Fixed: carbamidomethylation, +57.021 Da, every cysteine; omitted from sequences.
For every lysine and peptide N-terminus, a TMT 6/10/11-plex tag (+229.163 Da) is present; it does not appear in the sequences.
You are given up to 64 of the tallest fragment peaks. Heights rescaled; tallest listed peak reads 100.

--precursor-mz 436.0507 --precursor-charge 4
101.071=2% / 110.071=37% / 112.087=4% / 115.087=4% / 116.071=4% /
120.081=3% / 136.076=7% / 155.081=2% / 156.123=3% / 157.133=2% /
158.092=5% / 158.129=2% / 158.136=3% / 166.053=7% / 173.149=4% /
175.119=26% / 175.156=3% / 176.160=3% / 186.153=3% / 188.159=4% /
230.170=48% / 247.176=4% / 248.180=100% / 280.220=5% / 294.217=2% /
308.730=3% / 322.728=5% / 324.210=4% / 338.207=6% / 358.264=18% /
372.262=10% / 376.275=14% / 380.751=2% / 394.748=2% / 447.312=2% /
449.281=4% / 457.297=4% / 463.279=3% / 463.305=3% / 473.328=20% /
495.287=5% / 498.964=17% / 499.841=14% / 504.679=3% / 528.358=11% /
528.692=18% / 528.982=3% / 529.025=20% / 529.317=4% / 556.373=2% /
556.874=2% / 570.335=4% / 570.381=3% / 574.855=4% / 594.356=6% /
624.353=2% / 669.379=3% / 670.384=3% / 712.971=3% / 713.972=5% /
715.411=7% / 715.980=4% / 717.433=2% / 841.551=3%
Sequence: KGVPAKPK, probability 0.90
Modified residues: only the fixed ones; Formula: C70[13C]16H149N15[15N]4O17; Monoisotopic mass: 1740.1797 Da; Mass error: -3.4 ppm; Backbone bonds with an ion: 5 of 7; Measured neutral mass: 1740.174 Da; Stretches of unproven order: P4-K6
Interpreted peaks:
101.071=2% unassigned / 110.071=37% unassigned / 112.087=4% unassigned / 115.087=4% unassigned / 116.071=4% unassigned /
120.081=3% unassigned / 136.076=7% unassigned / 155.081=2% unassigned / 156.123=3% unassigned / 157.133=2% unassigned /
158.092=5% unassigned / 158.129=2% unassigned / 158.136=3% unassigned / 166.053=7% unassigned / 173.149=4% unassigned /
175.119=26% unassigned / 175.156=3% unassigned / 176.160=3% unassigned / 186.153=3% unassigned / 188.159=4% unassigned /
230.170=48% cleaved tag / 247.176=4% unassigned / 248.180=100% unassigned / 280.220=5% unassigned / 294.217=2% b1^2 /
308.730=3% unassigned / 322.728=5% b2^2 / 324.210=4% unassigned / 338.207=6% unassigned / 358.264=18% y1-18 /
372.262=10% b3^2 / 376.275=14% y1 / 380.751=2% unassigned / 394.748=2% unassigned / 447.312=2% unassigned /
449.281=4% unassigned / 457.297=4% unassigned / 463.279=3% unassigned / 463.305=3% unassigned / 473.328=20% y2 /
495.287=5% unassigned / 498.964=17% unassigned / 499.841=14% y5^2 / 504.679=3% unassigned / 528.358=11% unassigned /
528.692=18% unassigned / 528.982=3% unassigned / 529.025=20% unassigned / 529.317=4% unassigned / 556.373=2% unassigned /
556.874=2% unassigned / 570.335=4% unassigned / 570.381=3% unassigned / 574.855=4% unassigned / 594.356=6% unassigned /
624.353=2% unassigned / 669.379=3% unassigned / 670.384=3% unassigned / 712.971=3% unassigned / 713.972=5% unassigned /
715.411=7% unassigned / 715.980=4% unassigned / 717.433=2% unassigned / 841.551=3% unassigned

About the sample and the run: The sample under study is from Oreochromis niloticus niloticus. Digestion protease: trypsin. Which instrument and fragmentation? Q Exactive and HCD.